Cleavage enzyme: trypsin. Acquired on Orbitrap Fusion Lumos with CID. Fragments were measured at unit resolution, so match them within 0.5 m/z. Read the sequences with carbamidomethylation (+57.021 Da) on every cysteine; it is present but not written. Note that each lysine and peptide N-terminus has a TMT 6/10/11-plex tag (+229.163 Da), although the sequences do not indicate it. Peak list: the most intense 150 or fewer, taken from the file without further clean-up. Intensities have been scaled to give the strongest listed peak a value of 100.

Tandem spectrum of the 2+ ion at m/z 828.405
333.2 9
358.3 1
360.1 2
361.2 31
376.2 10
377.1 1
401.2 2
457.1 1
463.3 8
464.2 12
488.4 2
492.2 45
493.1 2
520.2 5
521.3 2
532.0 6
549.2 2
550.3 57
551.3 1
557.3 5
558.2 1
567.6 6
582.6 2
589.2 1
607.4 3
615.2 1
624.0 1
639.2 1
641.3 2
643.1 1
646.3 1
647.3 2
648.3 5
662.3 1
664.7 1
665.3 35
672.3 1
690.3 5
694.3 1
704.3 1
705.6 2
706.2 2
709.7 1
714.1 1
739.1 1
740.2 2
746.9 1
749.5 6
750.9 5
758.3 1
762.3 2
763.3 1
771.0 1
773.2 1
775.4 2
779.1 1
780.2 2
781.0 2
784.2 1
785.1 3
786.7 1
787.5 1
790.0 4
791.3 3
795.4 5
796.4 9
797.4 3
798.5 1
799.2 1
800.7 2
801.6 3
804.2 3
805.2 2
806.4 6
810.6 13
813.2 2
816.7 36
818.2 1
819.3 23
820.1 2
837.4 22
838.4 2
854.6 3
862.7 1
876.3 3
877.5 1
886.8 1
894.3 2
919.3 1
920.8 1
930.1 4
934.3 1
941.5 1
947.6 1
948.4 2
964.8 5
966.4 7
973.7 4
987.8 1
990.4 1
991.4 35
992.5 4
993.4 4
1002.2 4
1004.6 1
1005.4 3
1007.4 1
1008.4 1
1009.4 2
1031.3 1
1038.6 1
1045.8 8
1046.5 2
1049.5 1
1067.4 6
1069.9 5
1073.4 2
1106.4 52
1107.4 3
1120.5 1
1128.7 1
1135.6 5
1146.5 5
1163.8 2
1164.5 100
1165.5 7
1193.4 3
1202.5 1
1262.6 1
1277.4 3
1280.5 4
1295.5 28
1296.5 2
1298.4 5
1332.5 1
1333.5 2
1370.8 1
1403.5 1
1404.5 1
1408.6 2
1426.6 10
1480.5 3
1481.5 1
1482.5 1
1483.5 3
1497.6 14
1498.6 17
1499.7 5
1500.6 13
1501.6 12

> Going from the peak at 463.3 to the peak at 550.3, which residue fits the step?
The residue matching the gap of 87.0 is serine (S), residue mass 87.0.

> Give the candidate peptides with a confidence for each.
MMPTEGDDSSK
Match confidence: 99%

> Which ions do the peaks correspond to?
a1 = 333.2 | b1 = 361.2 | y1 = 376.2 | y1 M+1 = 377.1 | y2 = 463.3 | a2 = 464.2 | b2 = 492.2 | b2 M+1 = 493.1 | y3 = 550.3 | y3 M+1 = 551.3 | y4-H2O = 647.3 | y4 = 665.3 | b4 = 690.3 | y5-H2O = 762.3 | a5 = 791.3 | y6 = 837.4 | y6 M+1 = 838.4 | b6 = 876.3 | b6 M+1 = 877.5 | y7-H2O = 948.4 | y7 = 966.4 | b7 = 991.4 | b7 M+1 = 992.5 | y8 = 1067.4 | b8 = 1106.4 | b8 M+1 = 1107.4 | y9-H2O = 1146.5 | y9 = 1164.5 | b9 = 1193.4 | y10-H2O = 1277.4 | b10 = 1280.5 | y10 = 1295.5 | y10 M+1 = 1296.5

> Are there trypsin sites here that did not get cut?
Missed cleavages: none.

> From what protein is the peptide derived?
Ubiquitin carboxyl-terminal hydrolase 7 (USP7, Q93009), residues 244 to 254.

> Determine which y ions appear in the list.
y1, y2, y3, y4, y6, y7, y8, y9 and y10.

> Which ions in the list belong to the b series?
b1, b2, b4, b6, b7, b8, b9 and b10.